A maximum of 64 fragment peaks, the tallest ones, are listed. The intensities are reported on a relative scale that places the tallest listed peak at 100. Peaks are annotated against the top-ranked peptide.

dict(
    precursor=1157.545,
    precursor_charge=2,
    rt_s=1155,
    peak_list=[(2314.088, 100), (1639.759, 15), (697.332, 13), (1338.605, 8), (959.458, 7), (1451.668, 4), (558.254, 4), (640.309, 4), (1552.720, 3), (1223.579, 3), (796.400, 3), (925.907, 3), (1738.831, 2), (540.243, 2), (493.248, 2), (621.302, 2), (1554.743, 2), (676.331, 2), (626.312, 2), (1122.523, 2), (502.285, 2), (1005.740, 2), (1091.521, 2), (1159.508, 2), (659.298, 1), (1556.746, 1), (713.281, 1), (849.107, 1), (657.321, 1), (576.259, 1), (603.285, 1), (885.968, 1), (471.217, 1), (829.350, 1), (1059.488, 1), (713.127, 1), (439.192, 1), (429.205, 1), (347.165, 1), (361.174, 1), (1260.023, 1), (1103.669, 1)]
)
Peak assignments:
y4: 493.248
y5 +F: 640.309
y6 +G: 697.332
y7 +V: 796.400
y8 +Y: 959.458
y9 +Y: 1122.523
y10 +T: 1223.579
y11 +D: 1338.605
y12 +I: 1451.668
y13 +T: 1552.720
y14 +S: 1639.759
y15 +V: 1738.831
b6: 576.259
b11: 1091.521
y10-H2O^2+: 603.285
b5-H2O: 471.217
b6-H2O: 558.254
b7-H2O: 657.321
parent: 2314.088
Best match: TVNSSSVSTIDTYYVGFNMTK 99%
Molecular formula: C101H156N24O36S
Calculated monoisotopic mass: 2313.0835 Da
Cleavages seen: 12 of 20
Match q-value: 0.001
Order taken from the database: T1-S6, N18-K21

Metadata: Species of origin: Halobacterium salinarum NRC-1. The study tests whether acclimation of Halobacterium salinarum to Early Earth and Mars analogue brines changes cell envelope composition and affects how well envelope proteins survive UV irradiation in brine. Cell envelope extracts from control and brine-acclimated cultures were incubated in a chaotropic brine (E2), with or without UV exposure, and their proteins were profiled by LC-MS/MS. Experimental condition: strain: NRC-1; material: cell envelope extract; extract: cell envelope proteins, tryptic digest. The digestion used trypsin. Analysis was carried out on maXis.